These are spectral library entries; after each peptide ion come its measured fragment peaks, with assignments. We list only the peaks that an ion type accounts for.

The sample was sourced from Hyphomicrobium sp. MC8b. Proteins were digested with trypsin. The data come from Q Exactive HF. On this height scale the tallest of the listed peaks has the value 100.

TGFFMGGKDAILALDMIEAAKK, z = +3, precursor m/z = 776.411
185.129 22 int(AI)
200.139 27 int(AK)
217.137 11 int(MI-CO)
229.119 11 int(LD)
245.131 11 int(MI)
247.074 14 int(DM)
275.207 32 y2
300.157 27 int(DAI)
306.145 75 b3
314.171 24 int(IEA)
346.244 27 y3
358.171 14 int(GGKD)
360.157 19 int(LDM)
413.238 16 int(DAIL)
417.281 43 y4
425.220 17 a4
431.194 15 int(ALDM)
453.216 16 b4
489.203 20 int(DMIE)
528.315 12 y5-H2O
546.324 35 y5
659.410 42 y6
790.449 58 y7
826.386 11 b8
905.475 100 y8
923.409 12 b9-H2O
941.423 22 b9
1012.452 89 b10
1018.559 61 y9
1089.598 75 y10
1125.542 82 b11
1202.681 53 y11
1238.620 12 b12
1315.759 13 y12
Confidence in the match: 0.99

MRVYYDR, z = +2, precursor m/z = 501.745
72.081 20 imm V
104.053 41 imm M
112.087 19 imm R-NH3
136.076 31 imm Y
158.092 23 y1-NH3
175.119 100 y1
271.123 38 b2-NH3
273.119 5 y2-NH3
288.147 17 b2
550.279 14 b4
616.272 16 y4
685.347 6 a5
713.339 7 b5
715.341 23 y5
828.368 13 b6
Confidence in the match: 0.99

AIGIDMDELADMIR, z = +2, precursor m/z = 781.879
112.087 4 imm R-NH3
143.118 67 int(IG-CO)
157.134 80 a2
158.092 9 y1-NH3
171.113 26 int(IG)
175.119 50 y1
185.128 58 b2
201.124 9 int(ID-CO)
219.078 4 int(DM-CO)
229.118 5 int(ID)
242.150 70 b3
245.077 10 int(DE)
247.075 11 int(DM)
271.177 5 y2-NH3
286.140 24 int(GID)
288.202 4 y2
300.154 4 int(LAD)
362.102 8 int(DMD)
419.243 57 y3
517.240 4 y4-NH3
534.268 13 y4
605.307 29 y5
718.392 35 y6
829.417 10 y7-H2O
847.432 52 y7
962.462 57 y8
1093.501 54 y9
1208.530 100 y10
1321.600 10 y11
1378.631 33 y12
Confidence in the match: 0.99

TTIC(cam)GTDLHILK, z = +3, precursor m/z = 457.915
110.071 52 imm H
129.102 67 y1-H2O
130.086 100 y1-NH3
133.043 24 imm C(cam)
147.113 42 y1
175.107 34 a2
185.091 18 b2-H2O
187.144 35 y3(2+)
203.103 23 b2
260.195 18 y2
364.234 15 int(LHI)
366.176 15 int(DLH)
373.280 10 y3
510.339 13 y4
623.429 10 y5
896.515 6 y8
1056.540 4 y9
Confidence in the match: 0.99